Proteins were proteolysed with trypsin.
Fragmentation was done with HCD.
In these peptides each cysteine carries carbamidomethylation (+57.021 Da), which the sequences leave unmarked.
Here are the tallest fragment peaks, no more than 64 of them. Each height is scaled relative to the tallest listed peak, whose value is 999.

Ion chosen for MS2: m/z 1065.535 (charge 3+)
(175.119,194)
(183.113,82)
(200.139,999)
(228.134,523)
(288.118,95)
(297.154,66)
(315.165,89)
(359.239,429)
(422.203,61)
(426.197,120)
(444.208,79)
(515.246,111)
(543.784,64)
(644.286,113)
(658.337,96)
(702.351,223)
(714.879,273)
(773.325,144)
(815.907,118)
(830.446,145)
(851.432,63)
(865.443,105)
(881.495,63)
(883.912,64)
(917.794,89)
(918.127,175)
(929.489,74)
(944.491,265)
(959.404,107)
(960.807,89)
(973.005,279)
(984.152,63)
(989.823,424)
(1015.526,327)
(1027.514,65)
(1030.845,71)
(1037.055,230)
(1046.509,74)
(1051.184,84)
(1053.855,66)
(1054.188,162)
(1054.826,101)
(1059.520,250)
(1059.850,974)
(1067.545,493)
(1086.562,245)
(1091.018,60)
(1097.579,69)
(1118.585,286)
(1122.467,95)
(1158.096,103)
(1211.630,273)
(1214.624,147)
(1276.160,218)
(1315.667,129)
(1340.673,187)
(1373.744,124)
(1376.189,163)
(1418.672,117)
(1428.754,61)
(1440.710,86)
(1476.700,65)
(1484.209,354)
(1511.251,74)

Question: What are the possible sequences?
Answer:
1. NISEAEEWYKSKVSDLTQAANKNNDALR 99%

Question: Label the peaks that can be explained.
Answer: y1 175.119, a2 200.139, b2 228.134, int(SEA) 288.118, b3-H2O 297.154, b3 315.165, y3 359.239, b4-H2O 426.197, b4 444.208, b5 515.246, y10²⁺ 543.784, b6 644.286, y12²⁺ 658.337, y6 702.351, y13²⁺ 714.879, b7 773.325, y15²⁺ 815.907, y7 830.446, y16²⁺ 865.443, b15²⁺ 883.912, y17²⁺ 929.489, y8 944.491, b8 959.404, y25³⁺ 960.807, y18²⁺ 973.005, y26³⁺ 989.823, y9 1015.526, y27³⁺ 1027.514, y19²⁺ 1037.055, precursor-H2O³⁺ 1059.520, precursor-NH3³⁺ 1059.850, y10 1086.562, y20²⁺ 1118.585, b9 1122.467, y21²⁺ 1211.630, y11 1214.624, y12 1315.667, y23²⁺ 1340.673, y24²⁺ 1376.189, b25²⁺ 1418.672, y13 1428.754, y25²⁺ 1440.710, y26²⁺ 1484.209